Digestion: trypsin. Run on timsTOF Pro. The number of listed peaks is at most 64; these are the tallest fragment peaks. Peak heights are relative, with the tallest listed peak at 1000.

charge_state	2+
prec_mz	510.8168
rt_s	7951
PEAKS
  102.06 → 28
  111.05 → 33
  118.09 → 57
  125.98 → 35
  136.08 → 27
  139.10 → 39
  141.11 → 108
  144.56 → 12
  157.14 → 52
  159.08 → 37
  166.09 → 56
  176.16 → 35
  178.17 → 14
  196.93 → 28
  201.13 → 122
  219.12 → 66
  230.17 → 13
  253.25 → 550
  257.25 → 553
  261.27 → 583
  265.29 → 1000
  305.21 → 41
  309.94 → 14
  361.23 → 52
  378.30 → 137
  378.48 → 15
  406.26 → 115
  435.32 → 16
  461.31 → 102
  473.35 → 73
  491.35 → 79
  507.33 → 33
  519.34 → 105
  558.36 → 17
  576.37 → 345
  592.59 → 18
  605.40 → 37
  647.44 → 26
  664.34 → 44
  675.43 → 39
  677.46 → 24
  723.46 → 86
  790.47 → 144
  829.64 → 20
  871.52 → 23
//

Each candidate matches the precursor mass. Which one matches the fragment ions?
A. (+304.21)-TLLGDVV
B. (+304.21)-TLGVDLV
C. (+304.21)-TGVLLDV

B, which is (+304.21)-TLGVDLV. Matches among the b and y ions: 3 for A, 6 for B and 4 for C.

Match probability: 0.98
Peak identities:
y1+	118.09
cleaved tag	305.21
b1+	406.26
a2+	491.35
b2+	519.34
b3-H2O+	558.36
b3+	576.37
a4+	647.44
b4+	675.43
b5+	790.47